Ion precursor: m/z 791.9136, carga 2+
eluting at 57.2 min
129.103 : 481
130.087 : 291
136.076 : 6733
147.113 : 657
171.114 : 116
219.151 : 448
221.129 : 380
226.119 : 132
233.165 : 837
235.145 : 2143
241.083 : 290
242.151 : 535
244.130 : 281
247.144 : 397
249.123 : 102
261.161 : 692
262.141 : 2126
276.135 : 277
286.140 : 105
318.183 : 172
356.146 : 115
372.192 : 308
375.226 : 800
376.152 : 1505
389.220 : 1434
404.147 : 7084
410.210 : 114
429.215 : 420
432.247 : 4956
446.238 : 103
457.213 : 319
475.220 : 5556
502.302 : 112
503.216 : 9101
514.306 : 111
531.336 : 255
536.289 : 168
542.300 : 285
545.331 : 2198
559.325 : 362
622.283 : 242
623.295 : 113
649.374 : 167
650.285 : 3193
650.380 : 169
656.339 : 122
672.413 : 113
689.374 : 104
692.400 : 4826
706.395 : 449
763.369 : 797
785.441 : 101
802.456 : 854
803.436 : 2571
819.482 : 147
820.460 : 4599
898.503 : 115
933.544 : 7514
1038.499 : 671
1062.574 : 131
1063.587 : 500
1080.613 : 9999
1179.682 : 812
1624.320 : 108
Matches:
* (-17.03)-QEYVFLQFLGLDK, near certain, 99%
Mods: cyclisation to pyroglutamate on the N-terminus; Theoretical neutral mass: 1581.8079 Da; Mass error: +3.0 ppm; From protein: Growth/differentiation factor 3 (GDF3, Q9NR23); Protein's organism: Homo sapiens; Observed mass: 1581.813 Da; Stretches of unproven order: Q1-E2
Peak assignments: y_9 1080.613 | b_4 503.216 | y_8 933.544 | b_3 404.147 | imm(Y) 136.076 | a_4 475.220 | y_4 432.247 | y_6 692.400 | y_7 820.460 | b_5 650.285 | y_7-NH3 803.436 | y_5 545.331 | y_2 262.141 | a_3 376.152 | internal FLQ 389.220 | y_7-H2O 802.456 | internal FL-CO 233.165 | y_10 1179.682 | y_3 375.226 | b_6 763.369 | internal FL 261.161 | b_8 1038.499 | y_1 147.113 | internal LQ 242.151 | y_9-NH3 1063.587 | y_1-H2O 129.103 | internal VF-CO 219.151 | internal VF 247.144 | y_1-NH3 130.087 | b_2 241.083 | y_2-H2O 244.130 | internal QF 276.135 | internal FLG 318.183 | internal FLQF 536.289 | internal LG 171.114 | internal YVF 410.210 | internal LQFL 502.302 | internal GLD 286.140

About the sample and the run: Sample origin: Homo sapiens. Frag. method: HCD.